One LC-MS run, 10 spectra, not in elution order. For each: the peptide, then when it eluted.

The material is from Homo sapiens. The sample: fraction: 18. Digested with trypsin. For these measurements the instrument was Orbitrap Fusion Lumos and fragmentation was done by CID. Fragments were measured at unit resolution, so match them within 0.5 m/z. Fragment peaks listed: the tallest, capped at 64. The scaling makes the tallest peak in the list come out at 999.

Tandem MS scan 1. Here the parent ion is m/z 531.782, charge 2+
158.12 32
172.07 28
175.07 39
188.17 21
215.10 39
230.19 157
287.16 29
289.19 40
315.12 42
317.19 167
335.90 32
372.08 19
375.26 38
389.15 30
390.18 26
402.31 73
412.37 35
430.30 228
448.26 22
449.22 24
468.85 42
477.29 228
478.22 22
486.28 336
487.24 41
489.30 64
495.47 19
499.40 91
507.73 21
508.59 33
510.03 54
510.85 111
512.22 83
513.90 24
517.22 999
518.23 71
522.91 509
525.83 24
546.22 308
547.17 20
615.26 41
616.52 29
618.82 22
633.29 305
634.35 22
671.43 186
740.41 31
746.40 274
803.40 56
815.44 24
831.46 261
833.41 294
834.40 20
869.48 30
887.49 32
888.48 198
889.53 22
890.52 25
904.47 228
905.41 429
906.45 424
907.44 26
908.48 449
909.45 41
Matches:
#1 [+229.1629]-SLSPGC[+57.0215]GR - very strong, 99%
Assigned peaks:
158.12 32 y1-NH3
172.07 28 ?
175.07 39 y1
188.17 21 ?
215.10 39 y2-NH3
230.19 157 ?
287.16 29 ?
289.19 40 a1
315.12 42 ?
317.19 167 b1
335.90 32 ?
372.08 19 ?
375.26 38 ?
389.15 30 ?
390.18 26 ?
402.31 73 a2
412.37 35 b2-H2O
430.30 228 b2
448.26 22 ?
449.22 24 y4
468.85 42 ?
477.29 228 ?
478.22 22 ?
486.28 336 ?
487.24 41 ?
489.30 64 a3
495.47 19 ?
499.40 91 b3-H2O
507.73 21 ?
508.59 33 ?
510.03 54 ?
510.85 111 ?
512.22 83 ?
513.90 24 ?
517.22 999 b3
518.23 71 b3 isotope
522.91 509 parent-H2O++
525.83 24 ?
546.22 308 y5
547.17 20 y5 isotope
615.26 41 y6-H2O
616.52 29 ?
618.82 22 ?
633.29 305 y6
634.35 22 y6 isotope
671.43 186 b5
740.41 31 ?
746.40 274 y7
803.40 56 a6
815.44 24 ?
831.46 261 b6
833.41 294 ?
834.40 20 ?
869.48 30 ?
887.49 32 ?
888.48 198 b7
889.53 22 b7 isotope
890.52 25 ?
904.47 228 ?
905.41 429 ?
906.45 424 ?
907.44 26 ?
908.48 449 ?
909.45 41 ?
Elution time: 23.5 minutes

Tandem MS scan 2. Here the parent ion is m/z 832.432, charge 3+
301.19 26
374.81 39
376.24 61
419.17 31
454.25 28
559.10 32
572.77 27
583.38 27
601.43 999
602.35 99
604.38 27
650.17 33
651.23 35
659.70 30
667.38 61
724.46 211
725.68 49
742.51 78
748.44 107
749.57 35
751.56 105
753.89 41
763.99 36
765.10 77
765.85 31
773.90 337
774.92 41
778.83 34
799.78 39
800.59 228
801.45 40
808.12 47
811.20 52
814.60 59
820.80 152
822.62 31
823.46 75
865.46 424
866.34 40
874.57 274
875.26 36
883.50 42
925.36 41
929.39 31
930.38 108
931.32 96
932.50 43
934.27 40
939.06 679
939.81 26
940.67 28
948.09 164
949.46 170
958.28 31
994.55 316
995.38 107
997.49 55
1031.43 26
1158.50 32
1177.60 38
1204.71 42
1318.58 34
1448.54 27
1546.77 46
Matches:
#1 [+229.1629]-YQESQEPLNEVNSFPQK[+229.1629] - very strong, 99%
Assigned peaks:
301.19 26 y3++
374.81 39 y4++
376.24 61 y1
419.17 31 ?
454.25 28 ?
559.10 32 ?
572.77 27 ?
583.38 27 y3-H2O
601.43 999 y3
602.35 99 y3 isotope
604.38 27 ?
650.17 33 ?
651.23 35 ?
659.70 30 ?
667.38 61 ?
724.46 211 b10++
725.68 49 ?
742.51 78 ?
748.44 107 y4
749.57 35 y4 isotope
751.56 105 y11++
753.89 41 ?
763.99 36 ?
765.10 77 ?
765.85 31 ?
773.90 337 b11++
774.92 41 ?
778.83 34 ?
799.78 39 ?
800.59 228 ?
801.45 40 ?
808.12 47 ?
811.20 52 ?
814.60 59 ?
820.80 152 ?
822.62 31 ?
823.46 75 ?
865.46 424 b5
866.34 40 b5 isotope
874.57 274 b13++
875.26 36 ?
883.50 42 ?
925.36 41 ?
929.39 31 ?
930.38 108 ?
931.32 96 ?
932.50 43 ?
934.27 40 ?
939.06 679 b14-H2O++
939.81 26 ?
940.67 28 ?
948.09 164 b14++
949.46 170 y6
958.28 31 ?
994.55 316 b6
995.38 107 b6 isotope
997.49 55 ?
1031.43 26 ?
1158.50 32 ?
1177.60 38 y8
1204.71 42 b8
1318.58 34 b9
1448.54 27 ?
1546.77 46 b11
Elution time: 82.2 minutes

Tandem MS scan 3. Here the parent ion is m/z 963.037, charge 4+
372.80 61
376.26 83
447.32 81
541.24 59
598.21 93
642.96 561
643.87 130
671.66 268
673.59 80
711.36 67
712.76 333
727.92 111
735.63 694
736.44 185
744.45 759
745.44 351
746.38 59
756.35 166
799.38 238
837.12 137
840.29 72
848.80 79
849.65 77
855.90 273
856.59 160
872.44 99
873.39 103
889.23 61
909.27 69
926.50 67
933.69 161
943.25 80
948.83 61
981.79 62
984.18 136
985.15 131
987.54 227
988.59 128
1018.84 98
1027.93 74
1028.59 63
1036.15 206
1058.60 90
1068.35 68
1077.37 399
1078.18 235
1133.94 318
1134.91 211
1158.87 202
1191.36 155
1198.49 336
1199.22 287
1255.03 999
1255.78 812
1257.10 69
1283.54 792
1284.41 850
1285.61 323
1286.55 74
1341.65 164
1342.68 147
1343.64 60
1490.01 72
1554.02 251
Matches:
#1 [+229.1629]-DSGTLTLGLLLRPEGLTSVLELGPEADQPEAAK[+229.1629] - very strong, 99%
Assigned peaks:
372.80 61 y5++
376.26 83 y1
447.32 81 y2
541.24 59 ?
598.21 93 ?
642.96 561 y10++
643.87 130 ?
671.66 268 y11++
673.59 80 ?
711.36 67 ?
712.76 333 ?
727.92 111 y12++
735.63 694 b12++
736.44 185 ?
744.45 759 y5
745.44 351 y5 isotope
746.38 59 ?
756.35 166 ?
799.38 238 ?
837.12 137 ?
840.29 72 ?
848.80 79 ?
849.65 77 ?
855.90 273 ?
856.59 160 ?
872.44 99 y6
873.39 103 ?
889.23 61 ?
909.27 69 ?
926.50 67 ?
933.69 161 b16++
943.25 80 ?
948.83 61 ?
981.79 62 ?
984.18 136 b17++
985.15 131 ?
987.54 227 y7
988.59 128 y7 isotope
1018.84 98 b18-H2O++
1027.93 74 b18++
1028.59 63 ?
1036.15 206 ?
1058.60 90 y8
1068.35 68 ?
1077.37 399 b19++
1078.18 235 ?
1133.94 318 b20++
1134.91 211 ?
1158.87 202 ?
1191.36 155 ?
1198.49 336 b21++
1199.22 287 ?
1255.03 999 b22++
1255.78 812 ?
1257.10 69 ?
1283.54 792 b23++
1284.41 850 y10
1285.61 323 y10 isotope
1286.55 74 ?
1341.65 164 y11
1342.68 147 y11 isotope
1343.64 60 ?
1490.01 72 ?
1554.02 251 ?
Elution time: 157.6 minutes

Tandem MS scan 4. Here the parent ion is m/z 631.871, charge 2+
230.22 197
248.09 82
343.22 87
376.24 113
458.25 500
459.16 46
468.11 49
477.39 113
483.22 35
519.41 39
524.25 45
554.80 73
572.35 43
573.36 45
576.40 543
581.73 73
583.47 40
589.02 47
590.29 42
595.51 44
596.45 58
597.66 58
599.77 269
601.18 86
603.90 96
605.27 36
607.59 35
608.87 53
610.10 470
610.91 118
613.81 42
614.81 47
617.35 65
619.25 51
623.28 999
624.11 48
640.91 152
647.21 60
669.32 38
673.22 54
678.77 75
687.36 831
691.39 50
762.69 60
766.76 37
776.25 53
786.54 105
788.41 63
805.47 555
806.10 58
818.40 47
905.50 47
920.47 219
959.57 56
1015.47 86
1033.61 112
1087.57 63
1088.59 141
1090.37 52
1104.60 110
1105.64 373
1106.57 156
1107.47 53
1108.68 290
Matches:
#1 [+229.1629]-LDNDTVK[+229.1629] - strong, 95%
Assigned peaks:
230.22 197 ?
248.09 82 ?
343.22 87 b1
376.24 113 y1
458.25 500 b2
459.16 46 b2 isotope
468.11 49 ?
477.39 113 ?
483.22 35 ?
519.41 39 ?
524.25 45 ?
554.80 73 ?
572.35 43 b3
573.36 45 ?
576.40 543 y3
581.73 73 ?
583.47 40 ?
589.02 47 ?
590.29 42 ?
595.51 44 ?
596.45 58 ?
597.66 58 ?
599.77 269 ?
601.18 86 ?
603.90 96 ?
605.27 36 ?
607.59 35 ?
608.87 53 ?
610.10 470 ?
610.91 118 ?
613.81 42 ?
614.81 47 ?
617.35 65 ?
619.25 51 ?
623.28 999 parent-H2O++
624.11 48 ?
640.91 152 ?
647.21 60 ?
669.32 38 b4-H2O
673.22 54 ?
678.77 75 ?
687.36 831 b4
691.39 50 y4
762.69 60 ?
766.76 37 ?
776.25 53 ?
786.54 105 ?
788.41 63 ?
805.47 555 y5
806.10 58 ?
818.40 47 ?
905.50 47 ?
920.47 219 y6
959.57 56 ?
1015.47 86 ?
1033.61 112 ?
1087.57 63 ?
1088.59 141 ?
1090.37 52 ?
1104.60 110 ?
1105.64 373 ?
1106.57 156 ?
1107.47 53 ?
1108.68 290 ?
Elution time: 46.0 minutes

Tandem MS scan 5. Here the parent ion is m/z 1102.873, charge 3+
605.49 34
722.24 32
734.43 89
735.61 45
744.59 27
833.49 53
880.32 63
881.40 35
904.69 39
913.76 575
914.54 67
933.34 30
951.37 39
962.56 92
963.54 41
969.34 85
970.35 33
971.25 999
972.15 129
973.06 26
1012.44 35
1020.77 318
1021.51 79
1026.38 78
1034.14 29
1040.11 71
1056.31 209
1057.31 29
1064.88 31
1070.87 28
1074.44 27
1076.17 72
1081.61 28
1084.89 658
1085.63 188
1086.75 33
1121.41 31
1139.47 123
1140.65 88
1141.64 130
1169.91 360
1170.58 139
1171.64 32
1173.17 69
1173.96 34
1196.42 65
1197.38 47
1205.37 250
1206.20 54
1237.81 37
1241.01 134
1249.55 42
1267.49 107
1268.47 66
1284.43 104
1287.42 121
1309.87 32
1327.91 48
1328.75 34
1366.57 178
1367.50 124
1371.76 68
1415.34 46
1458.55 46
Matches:
#1 [+42.0106]-M[+15.9949]DSSSSSSAAGLGAVDPQLQHFIEVETQK[+229.1629] - very strong, 99%
Assigned peaks:
605.49 34 y3
722.24 32 b7-H2O
734.43 89 y4
735.61 45 y4 isotope
744.59 27 ?
833.49 53 y5
880.32 63 b9-H2O
881.40 35 b9-H2O isotope
904.69 39 ?
913.76 575 y13++
914.54 67 ?
933.34 30 ?
951.37 39 b10-H2O
962.56 92 y6
963.54 41 y6 isotope
969.34 85 b10
970.35 33 b10 isotope
971.25 999 y14++
972.15 129 ?
973.06 26 ?
1012.44 35 ?
1020.77 318 y15++
1021.51 79 ?
1026.38 78 b11
1034.14 29 ?
1040.11 71 ?
1056.31 209 y16++
1057.31 29 ?
1064.88 31 ?
1070.87 28 ?
1074.44 27 ?
1076.17 72 ?
1081.61 28 ?
1084.89 658 y17++
1085.63 188 ?
1086.75 33 ?
1121.41 31 b12-H2O
1139.47 123 b12
1140.65 88 b12 isotope
1141.64 130 ?
1169.91 360 y19++
1170.58 139 ?
1171.64 32 ?
1173.17 69 b23++
1173.96 34 ?
1196.42 65 b13
1197.38 47 b13 isotope
1205.37 250 y20++
1206.20 54 ?
1237.81 37 ?
1241.01 134 y21++
1249.55 42 b14-H2O
1267.49 107 b14
1268.47 66 b14 isotope
1284.43 104 y22++
1287.42 121 b25++
1309.87 32 ?
1327.91 48 y23++
1328.75 34 ?
1366.57 178 b15
1367.50 124 b15 isotope
1371.76 68 ?
1415.34 46 ?
1458.55 46 ?
Elution time: 131.7 minutes

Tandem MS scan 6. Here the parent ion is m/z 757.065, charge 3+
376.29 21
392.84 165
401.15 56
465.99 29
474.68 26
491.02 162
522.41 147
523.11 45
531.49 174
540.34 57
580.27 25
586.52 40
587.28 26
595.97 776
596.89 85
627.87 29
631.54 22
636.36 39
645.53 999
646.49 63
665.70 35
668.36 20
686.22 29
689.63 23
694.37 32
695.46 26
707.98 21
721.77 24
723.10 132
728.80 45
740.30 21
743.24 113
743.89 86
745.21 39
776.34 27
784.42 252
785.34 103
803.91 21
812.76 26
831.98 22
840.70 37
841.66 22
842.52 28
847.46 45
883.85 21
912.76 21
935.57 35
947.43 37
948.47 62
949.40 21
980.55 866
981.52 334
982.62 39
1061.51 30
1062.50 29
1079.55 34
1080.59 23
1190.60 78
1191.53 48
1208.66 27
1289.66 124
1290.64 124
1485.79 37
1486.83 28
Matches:
#1 [+229.1629]-SWSWATLEVPVPTGQPER - very strong, 99%
Assigned peaks:
376.29 21 ?
392.84 165 y7++
401.15 56 y3
465.99 29 ?
474.68 26 ?
491.02 162 y9++
522.41 147 ?
523.11 45 ?
531.49 174 y10-H2O++ or b7++
540.34 57 y10++
580.27 25 ?
586.52 40 ?
587.28 26 ?
595.97 776 b8++ or y11-H2O++
596.89 85 ?
627.87 29 ?
631.54 22 ?
636.36 39 b9-H2O++
645.53 999 b9++
646.49 63 ?
665.70 35 ?
668.36 20 ?
686.22 29 ?
689.63 23 ?
694.37 32 ?
695.46 26 ?
707.98 21 ?
721.77 24 ?
723.10 132 ?
728.80 45 ?
740.30 21 ?
743.24 113 b11++
743.89 86 ?
745.21 39 ?
776.34 27 b4
784.42 252 y7
785.34 103 y7 isotope
803.91 21 ?
812.76 26 ?
831.98 22 ?
840.70 37 ?
841.66 22 ?
842.52 28 b13++
847.46 45 b5
883.85 21 ?
912.76 21 ?
935.57 35 ?
947.43 37 ?
948.47 62 b6
949.40 21 b6 isotope
980.55 866 y9
981.52 334 y9 isotope
982.62 39 ?
1061.51 30 b7
1062.50 29 ?
1079.55 34 y10
1080.59 23 y10 isotope
1190.60 78 b8
1191.53 48 b8 isotope
1208.66 27 y11
1289.66 124 b9
1290.64 124 b9 isotope
1485.79 37 b11
1486.83 28 b11 isotope
Elution time: 127.4 minutes

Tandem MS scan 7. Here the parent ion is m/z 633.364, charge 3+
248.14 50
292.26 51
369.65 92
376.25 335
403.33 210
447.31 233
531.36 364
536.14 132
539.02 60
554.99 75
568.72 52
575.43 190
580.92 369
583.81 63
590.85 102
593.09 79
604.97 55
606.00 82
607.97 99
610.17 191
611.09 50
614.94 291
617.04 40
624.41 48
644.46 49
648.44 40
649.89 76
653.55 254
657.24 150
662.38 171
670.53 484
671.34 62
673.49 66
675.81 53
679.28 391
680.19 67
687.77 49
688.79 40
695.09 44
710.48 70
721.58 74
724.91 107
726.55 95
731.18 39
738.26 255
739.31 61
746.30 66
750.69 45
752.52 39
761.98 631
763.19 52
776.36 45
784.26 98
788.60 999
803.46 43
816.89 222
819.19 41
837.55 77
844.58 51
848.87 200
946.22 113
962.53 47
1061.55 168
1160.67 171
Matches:
#1 [+229.1629]-M[+15.9949]M[+15.9949]LTVRRMELK[+229.1629] - strong, 95%
Assigned peaks:
248.14 50 ?
292.26 51 ?
369.65 92 b4++
376.25 335 y1
403.33 210 ?
447.31 233 ?
531.36 364 y6++
536.14 132 ?
539.02 60 ?
554.99 75 ?
568.72 52 ?
575.43 190 b7++
580.92 369 y7++
583.81 63 ?
590.85 102 ?
593.09 79 ?
604.97 55 ?
606.00 82 ?
607.97 99 ?
610.17 191 ?
611.09 50 ?
614.94 291 ?
617.04 40 ?
624.41 48 ?
644.46 49 ?
648.44 40 ?
649.89 76 ?
653.55 254 ?
657.24 150 ?
662.38 171 ?
670.53 484 ?
671.34 62 ?
673.49 66 ?
675.81 53 ?
679.28 391 ?
680.19 67 ?
687.77 49 y9++
688.79 40 ?
695.09 44 ?
710.48 70 ?
721.58 74 ?
724.91 107 ?
726.55 95 ?
731.18 39 ?
738.26 255 b4
739.31 61 b4 isotope
746.30 66 ?
750.69 45 ?
752.52 39 ?
761.98 631 ?
763.19 52 ?
776.36 45 ?
784.26 98 ?
788.60 999 ?
803.46 43 ?
816.89 222 ?
819.19 41 ?
837.55 77 b5
844.58 51 ?
848.87 200 ?
946.22 113 ?
962.53 47 ?
1061.55 168 y6
1160.67 171 y7
Elution time: 100.4 minutes

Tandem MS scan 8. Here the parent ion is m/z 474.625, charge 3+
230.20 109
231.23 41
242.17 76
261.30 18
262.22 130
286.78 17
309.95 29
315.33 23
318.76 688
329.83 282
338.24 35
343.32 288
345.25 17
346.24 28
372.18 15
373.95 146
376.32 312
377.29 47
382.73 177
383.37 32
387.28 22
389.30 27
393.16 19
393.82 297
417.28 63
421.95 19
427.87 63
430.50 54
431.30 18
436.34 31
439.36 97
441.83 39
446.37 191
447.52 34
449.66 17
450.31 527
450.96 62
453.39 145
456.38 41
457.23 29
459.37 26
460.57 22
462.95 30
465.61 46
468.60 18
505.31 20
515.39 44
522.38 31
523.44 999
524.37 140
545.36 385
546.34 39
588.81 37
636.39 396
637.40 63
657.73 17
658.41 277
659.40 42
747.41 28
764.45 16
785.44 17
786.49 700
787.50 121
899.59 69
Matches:
#1 [+229.1629]-MAILQIM[+15.9949]K[+229.1629] - very strong, 99%
Assigned peaks:
230.20 109 ?
231.23 41 ?
242.17 76 ?
261.30 18 ?
262.22 130 y2++
286.78 17 ?
309.95 29 ?
315.33 23 ?
318.76 688 y3++
329.83 282 b4++
338.24 35 ?
343.32 288 ?
345.25 17 ?
346.24 28 ?
372.18 15 ?
373.95 146 ?
376.32 312 y1
377.29 47 y1 isotope
382.73 177 y4++
383.37 32 ?
387.28 22 ?
389.30 27 ?
393.16 19 ?
393.82 297 b5++
417.28 63 ?
421.95 19 ?
427.87 63 ?
430.50 54 ?
431.30 18 ?
436.34 31 ?
439.36 97 y5++
441.83 39 ?
446.37 191 ?
447.52 34 ?
449.66 17 ?
450.31 527 b6++
450.96 62 ?
453.39 145 ?
456.38 41 ?
457.23 29 ?
459.37 26 ?
460.57 22 ?
462.95 30 ?
465.61 46 ?
468.60 18 ?
505.31 20 ?
515.39 44 ?
522.38 31 ?
523.44 999 y2
524.37 140 y2 isotope
545.36 385 b3
546.34 39 b3 isotope
588.81 37 ?
636.39 396 y3
637.40 63 y3 isotope
657.73 17 ?
658.41 277 b4
659.40 42 b4 isotope
747.41 28 y4-NH3
764.45 16 y4
785.44 17 ?
786.49 700 b5
787.50 121 b5 isotope
899.59 69 b6
Elution time: 98.2 minutes

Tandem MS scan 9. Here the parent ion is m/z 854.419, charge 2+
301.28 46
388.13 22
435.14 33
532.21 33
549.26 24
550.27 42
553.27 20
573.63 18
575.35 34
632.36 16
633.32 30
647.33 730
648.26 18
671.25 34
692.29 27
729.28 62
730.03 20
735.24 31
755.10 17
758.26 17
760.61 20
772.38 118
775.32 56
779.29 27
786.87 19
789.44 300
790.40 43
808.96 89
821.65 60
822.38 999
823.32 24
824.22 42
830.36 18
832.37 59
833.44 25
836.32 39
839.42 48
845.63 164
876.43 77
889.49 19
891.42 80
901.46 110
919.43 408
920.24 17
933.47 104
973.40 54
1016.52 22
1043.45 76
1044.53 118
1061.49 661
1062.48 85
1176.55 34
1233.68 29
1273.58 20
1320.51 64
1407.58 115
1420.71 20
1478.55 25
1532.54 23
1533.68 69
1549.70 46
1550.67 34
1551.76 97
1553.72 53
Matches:
#1 [+229.1629]-ASSGDQGSPPC[+57.0215]FLR - very strong, 99%
Assigned peaks:
301.28 46 b1
388.13 22 b2
435.14 33 y3
532.21 33 b4
549.26 24 ?
550.27 42 ?
553.27 20 ?
573.63 18 ?
575.35 34 ?
632.36 16 ?
633.32 30 ?
647.33 730 b5
648.26 18 b5 isotope
671.25 34 ?
692.29 27 y5
729.28 62 ?
730.03 20 ?
735.24 31 ?
755.10 17 ?
758.26 17 ?
760.61 20 ?
772.38 118 y6-NH3
775.32 56 b6
779.29 27 ?
786.87 19 ?
789.44 300 y6
790.40 43 y6 isotope
808.96 89 ?
821.65 60 ?
822.38 999 ?
823.32 24 ?
824.22 42 ?
830.36 18 ?
832.37 59 b7
833.44 25 b7 isotope
836.32 39 ?
839.42 48 ?
845.63 164 parent-H2O++
876.43 77 y7
889.49 19 ?
891.42 80 a8
901.46 110 b8-H2O
919.43 408 b8
920.24 17 b8 isotope
933.47 104 y8
973.40 54 ?
1016.52 22 b9
1043.45 76 y9-H2O
1044.53 118 y9-NH3
1061.49 661 y9
1062.48 85 y9 isotope
1176.55 34 y10
1233.68 29 y11
1273.58 20 b11
1320.51 64 y12
1407.58 115 y13
1420.71 20 b12
1478.55 25 ?
1532.54 23 ?
1533.68 69 b13
1549.70 46 ?
1550.67 34 ?
1551.76 97 ?
1553.72 53 ?
Elution time: 56.8 minutes

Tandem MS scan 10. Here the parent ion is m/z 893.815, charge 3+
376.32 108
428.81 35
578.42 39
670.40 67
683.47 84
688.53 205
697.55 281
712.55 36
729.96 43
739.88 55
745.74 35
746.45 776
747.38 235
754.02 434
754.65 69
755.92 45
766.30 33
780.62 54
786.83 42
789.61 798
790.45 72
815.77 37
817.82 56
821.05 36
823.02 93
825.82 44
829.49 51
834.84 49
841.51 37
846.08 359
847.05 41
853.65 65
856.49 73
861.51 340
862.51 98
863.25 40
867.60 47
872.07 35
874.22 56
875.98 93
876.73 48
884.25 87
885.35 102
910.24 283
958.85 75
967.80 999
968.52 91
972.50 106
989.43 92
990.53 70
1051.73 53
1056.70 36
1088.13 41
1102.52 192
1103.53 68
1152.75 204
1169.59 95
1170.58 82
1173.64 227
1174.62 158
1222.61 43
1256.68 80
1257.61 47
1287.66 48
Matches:
#1 [+229.1629]-QQLAGEAEISHLALQDPASDK[+229.1629] - very strong, 99%
Assigned peaks:
376.32 108 y1
428.81 35 ?
578.42 39 y3
670.40 67 b4
683.47 84 ?
688.53 205 b11-H2O++ or y18-H2O+++
697.55 281 b11++
712.55 36 y11++
729.96 43 ?
739.88 55 ?
745.74 35 ?
746.45 776 y5
747.38 235 y5 isotope
754.02 434 b12++
754.65 69 ?
755.92 45 y12++
766.30 33 ?
780.62 54 ?
786.83 42 ?
789.61 798 b13++
790.45 72 ?
815.77 37 ?
817.82 56 ?
821.05 36 ?
823.02 93 ?
825.82 44 ?
829.49 51 ?
834.84 49 ?
841.51 37 ?
846.08 359 b14++
847.05 41 ?
853.65 65 ?
856.49 73 b6
861.51 340 y6
862.51 98 y6 isotope
863.25 40 ?
867.60 47 ?
872.07 35 ?
874.22 56 ?
875.98 93 ?
876.73 48 ?
884.25 87 ?
885.35 102 ?
910.24 283 b15++
958.85 75 ?
967.80 999 b16++
968.52 91 ?
972.50 106 y7-NH3
989.43 92 y7
990.53 70 y7 isotope
1051.73 53 b18++
1056.70 36 b8
1088.13 41 ?
1102.52 192 y8
1103.53 68 y8 isotope
1152.75 204 b20++ or y20-H2O++
1169.59 95 b9
1170.58 82 b9 isotope
1173.64 227 y9
1174.62 158 y9 isotope
1222.61 43 ?
1256.68 80 b10
1257.61 47 b10 isotope
1287.66 48 ?
Elution time: 91.3 minutes